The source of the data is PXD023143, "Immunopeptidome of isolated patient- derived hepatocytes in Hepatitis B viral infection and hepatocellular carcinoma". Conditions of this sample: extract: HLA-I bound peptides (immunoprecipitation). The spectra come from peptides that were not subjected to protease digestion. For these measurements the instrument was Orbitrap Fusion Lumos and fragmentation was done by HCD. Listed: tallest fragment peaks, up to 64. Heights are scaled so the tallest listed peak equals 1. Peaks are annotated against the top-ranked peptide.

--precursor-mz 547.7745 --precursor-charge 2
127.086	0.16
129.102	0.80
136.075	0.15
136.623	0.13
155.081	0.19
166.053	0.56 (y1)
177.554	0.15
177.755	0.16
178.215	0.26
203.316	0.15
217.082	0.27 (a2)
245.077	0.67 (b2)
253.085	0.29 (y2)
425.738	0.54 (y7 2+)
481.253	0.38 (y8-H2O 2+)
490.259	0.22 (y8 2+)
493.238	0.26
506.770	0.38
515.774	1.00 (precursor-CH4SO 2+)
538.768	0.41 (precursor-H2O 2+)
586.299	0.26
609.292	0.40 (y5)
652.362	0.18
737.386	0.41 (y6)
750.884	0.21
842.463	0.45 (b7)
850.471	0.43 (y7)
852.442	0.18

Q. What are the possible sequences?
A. DELKKEVSM[+15.9949]
Estimated confidence: secure, 99%
Lower-ranked matches: none

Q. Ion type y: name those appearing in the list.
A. y1, y2, y5, y6, y7 and y8.

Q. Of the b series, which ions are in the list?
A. b2 and b7.

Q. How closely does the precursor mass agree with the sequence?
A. The calculated m/z is 547.7735, so the error is +1.8 ppm.

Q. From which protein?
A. Sodium/potassium-transporting ATPase subunit alpha-1 (ATP1A1, P05023), residues 33 to 41.